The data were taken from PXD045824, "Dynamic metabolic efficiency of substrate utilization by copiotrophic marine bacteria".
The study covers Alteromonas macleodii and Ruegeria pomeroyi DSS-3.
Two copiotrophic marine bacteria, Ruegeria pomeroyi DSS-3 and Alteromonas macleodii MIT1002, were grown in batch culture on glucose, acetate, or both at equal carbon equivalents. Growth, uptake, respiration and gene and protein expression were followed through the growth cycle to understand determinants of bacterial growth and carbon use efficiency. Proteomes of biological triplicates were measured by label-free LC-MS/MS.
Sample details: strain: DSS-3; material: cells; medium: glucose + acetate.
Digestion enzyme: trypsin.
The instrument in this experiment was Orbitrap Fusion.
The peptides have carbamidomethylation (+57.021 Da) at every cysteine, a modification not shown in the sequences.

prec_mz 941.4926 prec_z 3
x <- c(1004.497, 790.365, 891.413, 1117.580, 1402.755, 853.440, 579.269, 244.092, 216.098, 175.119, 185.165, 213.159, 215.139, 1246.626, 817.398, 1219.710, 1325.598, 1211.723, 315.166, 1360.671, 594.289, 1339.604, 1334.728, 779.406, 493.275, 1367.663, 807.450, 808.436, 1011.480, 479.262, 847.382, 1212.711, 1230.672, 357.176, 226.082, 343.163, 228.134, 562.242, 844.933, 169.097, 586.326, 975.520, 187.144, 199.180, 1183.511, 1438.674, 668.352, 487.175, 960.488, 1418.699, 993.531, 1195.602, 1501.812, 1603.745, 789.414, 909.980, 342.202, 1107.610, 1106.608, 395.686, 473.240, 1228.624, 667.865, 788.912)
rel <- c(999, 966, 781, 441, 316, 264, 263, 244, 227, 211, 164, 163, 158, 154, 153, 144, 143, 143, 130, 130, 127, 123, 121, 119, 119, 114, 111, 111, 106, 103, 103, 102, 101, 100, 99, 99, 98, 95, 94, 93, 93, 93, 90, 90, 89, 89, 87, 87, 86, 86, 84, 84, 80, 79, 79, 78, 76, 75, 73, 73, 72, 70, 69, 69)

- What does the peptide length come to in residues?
  Number of residues: 24.

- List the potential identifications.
  VLEHDGKLTLLDQNEIITPNPCFR, near certain

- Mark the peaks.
  175.119 y1
185.165 a2
187.144 internal-LT-28
213.159 b2
215.139 internal-LT
216.098 internal-DQ-28
244.092 internal-DQ
342.202 b3
357.176 internal-LDQ
395.686 y6^2
479.262 b4
487.175 internal-DQNE
562.242 y4-17
579.269 y4
594.289 b5
667.865 b12^2
779.406 b7
788.912 b14^2
789.414 b14^2 iso1
790.365 y6
844.933 b15-17^2
853.440 b15^2
891.413 y7
909.980 b16^2
975.520 b9-18
993.531 b9
1004.497 y8
1106.608 b10
1107.610 b10 iso1
1117.580 y9
1219.710 b11
1228.624 y10-18
1246.626 y10
1334.728 b12
1360.671 y11
1603.745 y13

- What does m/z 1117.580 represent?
  The peak at m/z 1117.580 belongs to y9, i.e. the last 9 residues (IITPNPCFR), charge 1+.

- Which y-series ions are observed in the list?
  y1, y4, y6, y7, y8, y9, y10, y11 and y13.